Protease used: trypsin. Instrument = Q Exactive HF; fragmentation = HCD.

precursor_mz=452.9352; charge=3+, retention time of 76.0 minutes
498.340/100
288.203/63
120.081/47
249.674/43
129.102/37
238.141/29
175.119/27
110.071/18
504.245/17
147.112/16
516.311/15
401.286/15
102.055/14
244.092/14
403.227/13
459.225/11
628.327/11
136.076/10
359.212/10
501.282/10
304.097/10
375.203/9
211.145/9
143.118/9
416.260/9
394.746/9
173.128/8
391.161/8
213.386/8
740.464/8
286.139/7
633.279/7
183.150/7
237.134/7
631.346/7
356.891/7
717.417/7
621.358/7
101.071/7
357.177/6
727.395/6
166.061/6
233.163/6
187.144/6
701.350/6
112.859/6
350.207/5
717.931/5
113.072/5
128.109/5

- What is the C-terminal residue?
  That is arginine (R).

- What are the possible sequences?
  {"LFQDIEIPLLR": "very strong, 99%"}

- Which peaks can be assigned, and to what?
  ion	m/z
y4+	498.34
y2+	288.20
immonium F	120.08
y4++	249.67
y1+	175.12
b4+	504.25
y3+	401.29
immonium E	102.06
internal-QD	244.09
internal-IP	211.15
internal-FQD	391.16
y6+	740.46
internal-IP-CO	183.15
immonium Q	101.07
internal-QDI	357.18
a2+	233.16